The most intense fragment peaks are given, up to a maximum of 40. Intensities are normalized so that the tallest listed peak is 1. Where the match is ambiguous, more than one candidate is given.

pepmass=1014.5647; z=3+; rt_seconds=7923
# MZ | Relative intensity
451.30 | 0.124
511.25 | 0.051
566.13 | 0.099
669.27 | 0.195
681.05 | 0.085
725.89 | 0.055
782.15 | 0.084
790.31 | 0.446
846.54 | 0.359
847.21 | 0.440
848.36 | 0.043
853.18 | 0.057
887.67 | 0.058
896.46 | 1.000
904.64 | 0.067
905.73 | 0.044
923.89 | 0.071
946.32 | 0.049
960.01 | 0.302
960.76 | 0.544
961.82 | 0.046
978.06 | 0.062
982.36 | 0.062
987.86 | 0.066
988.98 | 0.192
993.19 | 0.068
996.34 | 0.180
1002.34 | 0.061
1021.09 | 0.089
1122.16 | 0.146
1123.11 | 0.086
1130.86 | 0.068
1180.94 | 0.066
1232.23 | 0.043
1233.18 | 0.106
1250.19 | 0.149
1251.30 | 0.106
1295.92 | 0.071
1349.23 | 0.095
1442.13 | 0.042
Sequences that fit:
1) [TMTpro]-LK[TMTpro]EENDLELVQTPAATDDK[TMTpro] | 99%
Elemental formula: C114[13C]21H224N26[15N]6O45
Monoisotopic mass: 3040.6750 Da
Explained intensity: 65%
Backbone bonds with an ion: 12 of 18
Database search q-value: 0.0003
Measured neutral mass: 3040.672 Da
Order not fixed by the main ion series: L1-D6, P13-A14
What each peak is:
- y7(2+), 511.25
- y2, 566.13
- b6(2+), 669.27
- y3, 681.05
- b7(2+), 725.89
- y4, 782.15
- b8(2+), 790.31
- b9(2+), 847.21
- y5, 853.18
- b10(2+), 896.46
- b11(2+), 960.76
- y7, 1021.09
- y8, 1122.16
- y8 iso1, 1123.11
- b16(2+), 1180.94
- y9-H2O, 1232.23
- y9, 1250.19
- y9 iso1, 1251.30
- b18(2+), 1295.92
- y10, 1349.23

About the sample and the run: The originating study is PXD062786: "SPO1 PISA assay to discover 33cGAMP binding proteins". Biological source: Bacillus phage SPO1. The sample: material: phage-infected cell lysate; extract: soluble protein after heat treatment (PISA); multiplexed conditions: buffer control, 3′3′-cGAMP 200 µM, 3′3′-cGG 200 µM; heat gradient 48–58 °C. The protease here was trypsin. Recorded with CID fragmentation (instrument: Orbitrap Eclipse). Fragment tolerance: 0.5 m/z.